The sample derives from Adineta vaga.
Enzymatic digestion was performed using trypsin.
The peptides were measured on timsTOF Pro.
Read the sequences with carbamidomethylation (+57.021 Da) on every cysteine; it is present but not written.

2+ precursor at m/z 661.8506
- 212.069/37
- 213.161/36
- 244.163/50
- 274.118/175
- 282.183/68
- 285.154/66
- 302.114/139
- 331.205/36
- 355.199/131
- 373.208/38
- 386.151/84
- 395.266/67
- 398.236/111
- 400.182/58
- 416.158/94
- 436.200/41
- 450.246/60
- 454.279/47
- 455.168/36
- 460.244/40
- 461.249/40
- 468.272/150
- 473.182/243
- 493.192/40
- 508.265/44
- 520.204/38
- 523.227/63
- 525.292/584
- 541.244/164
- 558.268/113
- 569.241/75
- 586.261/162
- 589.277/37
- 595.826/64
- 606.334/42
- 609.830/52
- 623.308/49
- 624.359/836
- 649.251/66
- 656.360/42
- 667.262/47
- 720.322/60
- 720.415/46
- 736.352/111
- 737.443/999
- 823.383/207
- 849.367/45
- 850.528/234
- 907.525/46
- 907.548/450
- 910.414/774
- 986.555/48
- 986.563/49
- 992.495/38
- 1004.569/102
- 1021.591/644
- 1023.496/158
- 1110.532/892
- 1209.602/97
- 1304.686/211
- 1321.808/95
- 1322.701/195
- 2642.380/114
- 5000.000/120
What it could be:
#1 LVSISSFESEPK [99%]
Modifications: none
Calculated mass: 1321.6765 Da
Error: +7.6 ppm
Matched intensity: 27%
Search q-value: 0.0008
Order not shown by the fragments: P11-K12
Fragment annotation: 213.161 (b2); 244.163 (y2); 282.183 (b3-H2O); 355.199 (y3-H2O); 373.208 (y3); 395.266 (b4-H2O); 460.244 (y4); 493.192 (int FESE); 589.277 (y5); 736.352 (y6); 823.383 (y7); 910.414 (y8); 1023.496 (y9); 1110.532 (y10); 1209.602 (y11)